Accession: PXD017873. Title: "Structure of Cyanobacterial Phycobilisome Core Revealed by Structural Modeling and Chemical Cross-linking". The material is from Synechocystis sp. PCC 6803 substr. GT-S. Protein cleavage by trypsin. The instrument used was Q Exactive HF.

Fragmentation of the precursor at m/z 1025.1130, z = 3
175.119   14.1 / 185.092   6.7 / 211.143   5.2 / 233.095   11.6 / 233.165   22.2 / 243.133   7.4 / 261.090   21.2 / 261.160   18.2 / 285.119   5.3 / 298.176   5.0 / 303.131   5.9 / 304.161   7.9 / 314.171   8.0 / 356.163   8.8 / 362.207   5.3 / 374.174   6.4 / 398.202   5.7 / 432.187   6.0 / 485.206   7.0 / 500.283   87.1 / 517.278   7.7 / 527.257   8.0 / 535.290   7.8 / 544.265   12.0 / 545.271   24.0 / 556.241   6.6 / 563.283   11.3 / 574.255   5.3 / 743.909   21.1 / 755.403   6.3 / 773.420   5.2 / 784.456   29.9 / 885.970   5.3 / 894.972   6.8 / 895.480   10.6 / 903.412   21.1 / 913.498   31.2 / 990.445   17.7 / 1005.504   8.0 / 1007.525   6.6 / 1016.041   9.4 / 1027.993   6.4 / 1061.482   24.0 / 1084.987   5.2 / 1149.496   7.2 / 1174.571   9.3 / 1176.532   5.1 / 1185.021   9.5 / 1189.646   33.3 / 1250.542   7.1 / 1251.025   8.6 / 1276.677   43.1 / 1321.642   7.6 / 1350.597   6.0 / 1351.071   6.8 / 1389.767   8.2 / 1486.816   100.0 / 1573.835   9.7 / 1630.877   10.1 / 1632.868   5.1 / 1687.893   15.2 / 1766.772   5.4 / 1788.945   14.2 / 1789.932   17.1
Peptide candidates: {"EMIEAMAEDSSLNS(+27.99)TDFIASPFDHMTR": "weak, 50%", "EMIEAMAEDSSLNST(+27.99)DFIASPFDHMTR": "very weak, 15%", "EMIEAMAEDSS(+27.99)LNSTDFIASPFDHMTR": "very weak, 10%", "EMIEAMAEDS(+27.99)SLNSTDFIASPFDHMTR": "very weak, 10%"}
Same sequence; the site is what is uncertain.
Observed mass: 3072.317 Da
Annotation (first sequence): 175.119 -> y1, 233.095 -> a2, 261.090 -> b2, 314.171 -> internal IEA, 356.163 -> b3-18, 374.174 -> b3, 485.206 -> b4-18, 544.265 -> y4, 556.241 -> b5-18, 574.255 -> b5, 903.412 -> y7, 990.445 -> y8, 1061.482 -> y9, 1084.987 -> y19^2+, 1149.496 -> y20^2+, 1174.571 -> y10, 1185.021 -> y21^2+, 1250.542 -> y22^2+, 1321.642 -> y11, 1766.772 -> y15